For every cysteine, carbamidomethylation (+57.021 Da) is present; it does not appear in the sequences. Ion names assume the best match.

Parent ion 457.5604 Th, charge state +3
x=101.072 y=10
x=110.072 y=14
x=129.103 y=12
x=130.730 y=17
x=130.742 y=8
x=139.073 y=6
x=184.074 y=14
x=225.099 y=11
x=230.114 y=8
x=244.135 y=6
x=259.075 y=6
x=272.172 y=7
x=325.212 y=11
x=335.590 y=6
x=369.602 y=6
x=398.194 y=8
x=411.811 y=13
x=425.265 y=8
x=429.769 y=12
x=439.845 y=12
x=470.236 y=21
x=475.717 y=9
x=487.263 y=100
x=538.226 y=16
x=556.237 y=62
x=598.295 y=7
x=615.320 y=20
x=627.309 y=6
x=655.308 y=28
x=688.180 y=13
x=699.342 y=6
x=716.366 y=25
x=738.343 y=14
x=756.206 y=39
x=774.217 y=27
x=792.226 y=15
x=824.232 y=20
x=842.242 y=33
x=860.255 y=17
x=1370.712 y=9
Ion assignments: Imm-Q 101.072 | Imm-H 110.072 | b2 225.099 | internal TQ 230.114 | y4²⁺ 244.135 | y4-NH3 470.236 | y4 487.263 | b5-H2O 538.226 | b5 556.237 | y5-NH3 598.295 | y5 615.320 | a6 627.309 | b6 655.308 | y6-NH3 699.342 | y6 716.366 | b7-H2O 738.343
Best match: HSTTEVTQPRTN - fairly confident, 90%
Chemical formula: C55H91N19O22
Explained intensity: 52%
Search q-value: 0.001
Organism: Homo sapiens
Observed mass: 1369.659 Da
Order not shown by the fragments: H1-S2, T3-E5, P9-N12

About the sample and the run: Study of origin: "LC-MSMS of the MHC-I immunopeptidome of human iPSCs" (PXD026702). The biological source of the sample is Homo sapiens. The study profiles MHC class I-presented peptides of human induced pluripotent stem cells to find pluripotency-associated peptides that could serve as shared tumor-specific antigens. Three iPSC lines were analysed either untreated or after interferon gamma treatment to raise MHC-I levels, each in two technical injections. Conditions of this sample: strain: Fibro-iPSC; material: cells; treatment: untreated; extract: MHC class I immunoprecipitation (W6/32). The spectra come from peptides that were not subjected to protease digestion. Measured on Q Exactive HF.